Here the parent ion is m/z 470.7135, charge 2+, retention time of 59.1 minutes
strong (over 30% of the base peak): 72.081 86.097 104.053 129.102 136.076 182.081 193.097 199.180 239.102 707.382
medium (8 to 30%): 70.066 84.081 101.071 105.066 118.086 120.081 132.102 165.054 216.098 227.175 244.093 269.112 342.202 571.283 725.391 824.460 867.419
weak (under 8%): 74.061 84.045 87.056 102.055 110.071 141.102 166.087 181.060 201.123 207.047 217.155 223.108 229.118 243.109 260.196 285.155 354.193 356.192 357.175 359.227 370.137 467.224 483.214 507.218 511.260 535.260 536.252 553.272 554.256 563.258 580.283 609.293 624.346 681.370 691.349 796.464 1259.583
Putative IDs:
1) SQIGNAMGY 99%
Modified residues: none
Chemical formula: C39H61N11O14S
Theoretical neutral mass: 939.4120 Da
Mass error: +0.5 ppm
Matched intensity: 42%
Protein: WASH complex subunit 4 (WASHC4, Q2M389)
Organism: Homo sapiens
Observed mass: 939.412 Da
Order not shown by the fragments: S1-Q2, I3-A6
Assignments:
mz,ion
84.045,imm Q-NH3
86.097,imm L/I
87.056,imm N
101.071,imm Q
104.053,imm M
136.076,imm Y
182.081,y1
216.098,b2
239.102,y2
243.109,int. GNA
285.155,int. IGN
356.192,int. IGNA
483.214,b5-NH3
553.272,b6-H2O
554.256,b6-NH3
571.283,b6

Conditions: The sample material stems from Homo sapiens. Recorded for this sample: extract: MHC class I immunoprecipitated peptides. Digestion: none; peptides measured without protease treatment. Spectra were acquired on orbitrap.